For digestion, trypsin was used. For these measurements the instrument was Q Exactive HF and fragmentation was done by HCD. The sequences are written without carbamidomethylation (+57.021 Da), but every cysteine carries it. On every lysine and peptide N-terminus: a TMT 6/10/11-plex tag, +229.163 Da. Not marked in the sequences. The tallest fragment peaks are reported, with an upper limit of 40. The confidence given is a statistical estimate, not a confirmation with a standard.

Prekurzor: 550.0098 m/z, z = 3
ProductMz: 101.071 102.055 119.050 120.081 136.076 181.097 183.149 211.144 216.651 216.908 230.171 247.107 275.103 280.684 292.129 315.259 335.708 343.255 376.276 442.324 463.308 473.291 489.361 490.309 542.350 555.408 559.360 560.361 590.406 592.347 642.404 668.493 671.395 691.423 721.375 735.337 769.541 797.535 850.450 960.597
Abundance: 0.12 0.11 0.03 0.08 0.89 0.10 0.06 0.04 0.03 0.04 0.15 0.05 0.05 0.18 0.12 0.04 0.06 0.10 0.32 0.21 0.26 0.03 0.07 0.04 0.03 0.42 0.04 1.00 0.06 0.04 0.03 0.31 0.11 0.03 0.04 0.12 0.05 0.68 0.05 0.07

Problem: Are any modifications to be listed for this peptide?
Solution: No, none to report.

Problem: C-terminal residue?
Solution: Lysine, K.

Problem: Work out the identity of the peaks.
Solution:
  376.276 y1+ +K
  463.308 y2+ +S
  560.361 y3+ +P
  280.684 y3++
  343.255 b1+ +I
  442.324 b2+ +V
  555.408 b3+ +I
  668.493 b4+ +L
  797.535 b5+ +E
  960.597 b6+ +Y
  542.350 y3-H2O+
  671.395 y4-NH3+
  335.708 y4-H2O++
  315.259 a1+
  769.541 a5+
  292.129 internal YQ
  101.071 immonium Q
  102.055 immonium E
  136.076 immonium Y
  230.171 whole tag

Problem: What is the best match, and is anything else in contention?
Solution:
  IVILEYQPSK, very high, 99%

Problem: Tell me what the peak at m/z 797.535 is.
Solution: The peak at m/z 797.535 is assigned to b5+, which represents the first 5 residues (IVILE), charge 1+.

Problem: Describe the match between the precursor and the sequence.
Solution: The calculated value is m/z 550.0077, and the resulting error is +3.8 ppm.

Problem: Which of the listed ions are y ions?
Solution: y1, y2 and y3.